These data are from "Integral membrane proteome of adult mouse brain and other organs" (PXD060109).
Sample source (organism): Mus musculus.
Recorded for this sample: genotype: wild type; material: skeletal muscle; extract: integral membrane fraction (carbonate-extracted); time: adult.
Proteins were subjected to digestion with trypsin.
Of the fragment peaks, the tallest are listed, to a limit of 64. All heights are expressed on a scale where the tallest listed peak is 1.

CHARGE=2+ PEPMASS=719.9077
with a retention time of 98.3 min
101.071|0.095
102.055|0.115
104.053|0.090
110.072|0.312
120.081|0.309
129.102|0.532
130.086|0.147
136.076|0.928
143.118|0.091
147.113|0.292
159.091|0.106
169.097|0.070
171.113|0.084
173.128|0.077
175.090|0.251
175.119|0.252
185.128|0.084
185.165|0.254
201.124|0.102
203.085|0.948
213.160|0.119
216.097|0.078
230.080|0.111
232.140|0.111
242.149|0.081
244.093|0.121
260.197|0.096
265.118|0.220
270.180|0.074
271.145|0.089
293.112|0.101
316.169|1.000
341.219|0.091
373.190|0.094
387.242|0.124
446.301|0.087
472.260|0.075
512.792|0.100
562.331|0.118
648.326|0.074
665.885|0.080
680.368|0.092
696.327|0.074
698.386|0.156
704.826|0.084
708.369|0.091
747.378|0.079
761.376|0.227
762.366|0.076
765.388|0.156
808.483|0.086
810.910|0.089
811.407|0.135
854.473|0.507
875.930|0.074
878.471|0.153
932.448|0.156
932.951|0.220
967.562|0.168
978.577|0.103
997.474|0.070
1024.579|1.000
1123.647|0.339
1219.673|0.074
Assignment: MALVGLGVS(+27.99)HSVLK
Chance of being right: 0.80
Other possibilities: MALVGLGVSHS(+27.99)VLK (confidence 0.10)
The site of the modification is ambiguous.
Protein's organism: Mus musculus | Observed mass: 1437.801 Da
What each peak is, taking the likeliest candidate:
* 104.053 = immonium M
* 110.072 = immonium H
* 129.102 = y1-H2O
* 130.086 = y1-NH3
* 143.118 = internal GL-CO
* 147.113 = y1
* 171.113 = internal GL
* 175.090 = a2
* 185.128 = internal AL
* 185.165 = internal LV-CO
* 203.085 = b2
* 213.160 = internal LV
* 260.197 = y2
* 270.180 = internal LVG
* 316.169 = b3
* 341.219 = internal ALVG
* 446.301 = y4
* 472.260 = b5
* 512.792 = y10^2+
* 562.331 = y11^2+
* 680.368 = y6-H2O
* 698.386 = y6
* 854.473 = y8
* 967.562 = y9
* 1024.579 = y10
* 1123.647 = y11